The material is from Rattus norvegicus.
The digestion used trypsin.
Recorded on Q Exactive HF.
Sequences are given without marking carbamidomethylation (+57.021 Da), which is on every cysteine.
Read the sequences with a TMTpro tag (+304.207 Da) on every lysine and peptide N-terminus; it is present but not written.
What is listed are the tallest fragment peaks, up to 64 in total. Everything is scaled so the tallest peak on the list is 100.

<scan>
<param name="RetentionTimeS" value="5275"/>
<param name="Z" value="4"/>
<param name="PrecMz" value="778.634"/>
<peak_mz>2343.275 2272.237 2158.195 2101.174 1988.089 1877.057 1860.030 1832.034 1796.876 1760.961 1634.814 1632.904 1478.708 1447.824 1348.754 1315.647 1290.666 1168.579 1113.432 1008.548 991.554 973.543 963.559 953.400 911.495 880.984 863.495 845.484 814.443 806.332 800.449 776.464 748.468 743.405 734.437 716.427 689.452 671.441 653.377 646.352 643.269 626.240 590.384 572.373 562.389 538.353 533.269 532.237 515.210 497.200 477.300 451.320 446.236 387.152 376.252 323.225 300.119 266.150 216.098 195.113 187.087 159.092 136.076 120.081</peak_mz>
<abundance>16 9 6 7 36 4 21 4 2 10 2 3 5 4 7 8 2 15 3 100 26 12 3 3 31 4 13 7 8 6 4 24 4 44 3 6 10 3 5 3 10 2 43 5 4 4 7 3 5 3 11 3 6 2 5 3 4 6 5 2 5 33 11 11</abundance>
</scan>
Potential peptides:
#1 ATLWSQPSDSQQYFCPPAPLSPSSR [near certain]
Elemental formula: C132[13C]7H208N34[15N]2O43S | Explained intensity: 71% | Cleavages seen: 17 of 24 | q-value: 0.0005 | Protein match: Septin-4 (Septin4, A0A096MJN4) | Location: 61-85 | Taxon: Rattus norvegicus | Residues whose order the peaks leave open: P7-D9, S10-Q12, P22-R25
Assigned peaks: 120.081 is Imm-F, 136.076 is Imm-Y, 159.092 is Imm-W, 195.113 is int. PP, 216.098 is int. SQ, 266.150 is int. PPA, 300.119 is int. PSD, 376.252 is b1, 387.152 is int. PSDS, 446.236 is y4, 477.300 is b2, 515.210 is int. PSDSQ, 533.269 is y5, 562.389 is a3, 572.373 is b3-H2O, 590.384 is b3, 643.269 is int. PSDSQQ, 646.352 is y6, 743.405 is y7, 748.468 is a4, 776.464 is b4, 814.443 is y8, 845.484 is b5-H2O, 863.495 is b5, 911.495 is y9, 963.559 is a6, 973.543 is b6-H2O, 991.554 is b6, 1008.548 is y10, 1168.579 is y11, 1290.666 is b9, 1315.647 is y12, 1478.708 is y13, 1796.876 is b13